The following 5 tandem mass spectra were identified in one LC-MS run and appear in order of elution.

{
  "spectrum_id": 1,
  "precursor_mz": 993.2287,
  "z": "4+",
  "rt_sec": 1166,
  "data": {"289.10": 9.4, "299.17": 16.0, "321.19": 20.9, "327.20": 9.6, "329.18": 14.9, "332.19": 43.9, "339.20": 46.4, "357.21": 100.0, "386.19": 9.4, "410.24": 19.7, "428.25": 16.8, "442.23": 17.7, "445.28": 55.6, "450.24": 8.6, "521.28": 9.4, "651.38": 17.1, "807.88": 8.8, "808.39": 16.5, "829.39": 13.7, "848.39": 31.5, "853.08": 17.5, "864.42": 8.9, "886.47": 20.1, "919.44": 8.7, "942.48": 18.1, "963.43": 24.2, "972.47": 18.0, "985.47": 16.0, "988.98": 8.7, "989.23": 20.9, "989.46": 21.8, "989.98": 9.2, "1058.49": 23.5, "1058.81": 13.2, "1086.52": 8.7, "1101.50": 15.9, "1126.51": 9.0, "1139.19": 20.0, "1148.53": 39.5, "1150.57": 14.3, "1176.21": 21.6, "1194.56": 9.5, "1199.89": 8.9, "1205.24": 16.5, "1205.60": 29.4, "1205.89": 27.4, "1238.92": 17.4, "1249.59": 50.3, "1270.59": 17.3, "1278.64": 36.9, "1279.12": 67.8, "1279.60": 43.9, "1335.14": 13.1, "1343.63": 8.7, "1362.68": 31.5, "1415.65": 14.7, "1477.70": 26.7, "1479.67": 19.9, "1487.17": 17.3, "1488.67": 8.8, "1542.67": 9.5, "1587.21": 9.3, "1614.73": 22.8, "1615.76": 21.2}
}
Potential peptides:
1) EKVAQLEAQC(+57.02)QEPC(+57.02)KDTVQIHDITGKDC(+57.02)QDIANK (confidence 90%)
Protein: Fibrinogen gamma chain (FGG, P02679)
Annotated peaks:
289.10 int. QC(+57.02)
299.17 int. VAQ
329.18 int. TVQ
332.19 y3
339.20 b3-H2O
357.21 b3
386.19 int. PC(+57.02)K
410.24 b4-H2O
428.25 b4
442.23 int. AQLE
445.28 y4
651.38 b6-H2O
807.88 y14++
808.39 y14++ isotope
848.39 y7
864.42 y15++
919.44 y16-H2O++
963.43 y8
988.98 precursor-NH3++++
989.23 precursor-NH3++++ isotope
1148.53 y10
1205.24 y31+++
1249.59 y11
1362.68 y12
1477.70 y13
1487.17 y25++
1542.67 y26-NH3++
1614.73 y14

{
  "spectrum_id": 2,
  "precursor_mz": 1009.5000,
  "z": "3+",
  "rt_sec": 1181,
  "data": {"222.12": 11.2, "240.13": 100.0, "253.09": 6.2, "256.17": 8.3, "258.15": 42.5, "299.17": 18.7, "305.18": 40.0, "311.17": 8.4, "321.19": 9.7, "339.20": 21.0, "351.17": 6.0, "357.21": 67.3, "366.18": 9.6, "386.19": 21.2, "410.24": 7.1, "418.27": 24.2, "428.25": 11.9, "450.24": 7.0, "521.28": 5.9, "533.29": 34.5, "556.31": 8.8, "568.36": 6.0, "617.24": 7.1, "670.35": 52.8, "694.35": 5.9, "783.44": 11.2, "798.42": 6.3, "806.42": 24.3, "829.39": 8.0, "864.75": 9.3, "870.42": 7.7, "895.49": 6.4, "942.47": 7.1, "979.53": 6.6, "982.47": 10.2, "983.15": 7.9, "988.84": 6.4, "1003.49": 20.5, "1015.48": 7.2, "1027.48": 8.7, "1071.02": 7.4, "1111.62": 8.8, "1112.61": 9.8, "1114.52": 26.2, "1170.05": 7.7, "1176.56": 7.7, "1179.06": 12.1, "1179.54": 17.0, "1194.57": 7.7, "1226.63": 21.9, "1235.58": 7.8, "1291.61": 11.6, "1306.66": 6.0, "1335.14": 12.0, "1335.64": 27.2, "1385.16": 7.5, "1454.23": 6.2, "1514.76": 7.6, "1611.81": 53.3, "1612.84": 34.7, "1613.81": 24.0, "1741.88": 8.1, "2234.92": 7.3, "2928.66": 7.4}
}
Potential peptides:
1) EKVAQLEAQC(+57.02)QEPC(+57.02)KDTVQIHDITGK as its M+1 isotope (confidence 90%)
Protein: Fibrinogen gamma chain (FGG, P02679)
Annotated peaks:
240.13 b2-H2O
253.09 int. HD
258.15 b2
299.17 int. VAQ
305.18 y3
339.20 b3-H2O
357.21 b3
366.18 int. IHD
386.19 int. PC(+57.02)K
410.24 b4-H2O
418.27 y4
428.25 b4
533.29 y5
556.31 b5
670.35 y6
783.44 y7
806.42 y14++
979.53 b9-H2O
1003.49 precursor-NH3+++
1111.62 y10
1114.52 y19++
1170.05 b20-NH3++
1179.06 y20++
1226.63 y11
1235.58 y21++
1335.14 y23++
1335.64 y23++ isotope
1514.76 y13
1611.81 y14

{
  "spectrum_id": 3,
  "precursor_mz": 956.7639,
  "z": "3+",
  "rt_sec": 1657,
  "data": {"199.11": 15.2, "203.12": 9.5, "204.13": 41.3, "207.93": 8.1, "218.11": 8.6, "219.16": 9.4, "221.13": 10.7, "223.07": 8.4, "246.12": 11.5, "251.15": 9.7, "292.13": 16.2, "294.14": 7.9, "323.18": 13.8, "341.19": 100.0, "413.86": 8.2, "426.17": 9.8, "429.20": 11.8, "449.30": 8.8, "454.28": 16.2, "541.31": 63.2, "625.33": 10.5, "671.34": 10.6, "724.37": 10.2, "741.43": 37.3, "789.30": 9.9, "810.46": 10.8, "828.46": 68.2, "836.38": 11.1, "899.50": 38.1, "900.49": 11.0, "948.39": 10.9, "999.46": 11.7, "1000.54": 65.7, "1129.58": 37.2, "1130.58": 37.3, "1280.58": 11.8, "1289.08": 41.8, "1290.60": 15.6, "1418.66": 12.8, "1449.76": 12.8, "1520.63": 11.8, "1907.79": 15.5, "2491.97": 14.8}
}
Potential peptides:
1) (+43.01)-FTPTETNKAEQC(+57.02)C(+57.02)EETASSISLHGK (confidence 99%)
Protein: Complement component C9 (C9, P02748)
Annotated peaks:
199.11 int. TP
204.13 y2
251.15 int. LH
292.13 b2
323.18 y3-H2O
341.19 y3
429.20 int. TPTE
454.28 y4
541.31 y5
671.34 int. PTETNK
741.43 y7
828.46 y8
899.50 y9
1000.54 y10
1129.58 y11
1130.58 y11 isotope
1280.58 y23-NH3++
1289.08 y23++
1290.60 b11
1418.66 y13

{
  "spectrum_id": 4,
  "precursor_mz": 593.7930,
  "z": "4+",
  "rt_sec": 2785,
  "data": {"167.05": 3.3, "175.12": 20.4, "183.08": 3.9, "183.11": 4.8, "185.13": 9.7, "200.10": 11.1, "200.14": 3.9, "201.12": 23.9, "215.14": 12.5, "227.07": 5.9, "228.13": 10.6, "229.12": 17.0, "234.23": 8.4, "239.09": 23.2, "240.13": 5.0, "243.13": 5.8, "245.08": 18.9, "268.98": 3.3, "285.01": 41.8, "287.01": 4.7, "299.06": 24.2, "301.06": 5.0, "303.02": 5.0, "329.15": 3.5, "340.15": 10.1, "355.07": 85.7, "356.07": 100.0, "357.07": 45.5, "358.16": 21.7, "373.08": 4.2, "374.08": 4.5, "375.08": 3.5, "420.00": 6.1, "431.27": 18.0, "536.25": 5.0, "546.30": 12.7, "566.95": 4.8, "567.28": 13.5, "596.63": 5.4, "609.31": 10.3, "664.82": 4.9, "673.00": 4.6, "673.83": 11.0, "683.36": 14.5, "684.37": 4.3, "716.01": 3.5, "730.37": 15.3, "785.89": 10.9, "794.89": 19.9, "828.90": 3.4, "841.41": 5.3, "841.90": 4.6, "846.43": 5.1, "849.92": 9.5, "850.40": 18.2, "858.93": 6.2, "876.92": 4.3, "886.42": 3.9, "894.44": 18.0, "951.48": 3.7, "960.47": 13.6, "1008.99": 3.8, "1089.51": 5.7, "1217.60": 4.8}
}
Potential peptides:
1) (+43.01)-ALEDLAQELEKENYHDQKR (confidence 99%)
Protein: Spectrin beta chain, erythrocytic (SPTB, P11277)
Annotated peaks:
175.12 y1
200.14 a2
228.13 b2
329.15 int. AQE
340.15 int. LED-H2O
358.16 int. LED
431.27 y3
536.25 y8-H2O++
546.30 y4
567.28 b5-H2O
596.63 y14+++
609.31 y9++
664.82 y10-H2O++
673.83 y10++
683.36 y5
730.37 y11++
785.89 y12-H2O++
794.89 y12++
846.43 y6
849.92 y13-H2O++
850.40 y13-NH3++
858.93 y13++
894.44 y14++
960.47 y7
1089.51 y8
1217.60 y9

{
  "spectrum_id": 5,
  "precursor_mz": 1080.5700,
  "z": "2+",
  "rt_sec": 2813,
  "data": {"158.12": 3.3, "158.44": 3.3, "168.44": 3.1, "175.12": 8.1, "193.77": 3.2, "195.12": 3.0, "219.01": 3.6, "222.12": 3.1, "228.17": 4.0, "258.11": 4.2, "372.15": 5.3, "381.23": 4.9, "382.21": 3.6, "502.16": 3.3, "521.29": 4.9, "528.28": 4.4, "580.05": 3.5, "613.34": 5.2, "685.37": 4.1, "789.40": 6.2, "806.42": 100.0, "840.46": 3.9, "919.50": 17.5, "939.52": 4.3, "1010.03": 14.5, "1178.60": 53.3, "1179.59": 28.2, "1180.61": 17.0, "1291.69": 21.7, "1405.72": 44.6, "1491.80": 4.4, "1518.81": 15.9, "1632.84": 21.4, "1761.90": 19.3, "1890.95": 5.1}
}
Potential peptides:
1) (+43.01)-VKQENLNLVC(+57.02)IPTSFQAR (confidence 99%)
Protein: Ribose-5-phosphate isomerase (RPIA, P49247)
Annotated peaks:
175.12 y1
258.11 int. QE
381.23 b3-H2O
382.21 b3-NH3
521.29 y4
528.28 b4
789.40 y7-NH3
806.42 y7
919.50 y8
1178.60 y10
1291.69 y11
1405.72 y12
1518.81 y13
1632.84 y14
1761.90 y15

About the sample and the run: The origin of the sample is Homo sapiens. The sample: material: lung tissue; clinical group: adjacent non-tumor lung; method: label-free LC-MS/MS, Q Exactive, basic reversed-phase fractionation; fraction: bRPLC fraction 09. The digestion used trypsin. Fragment ions were generated by HCD.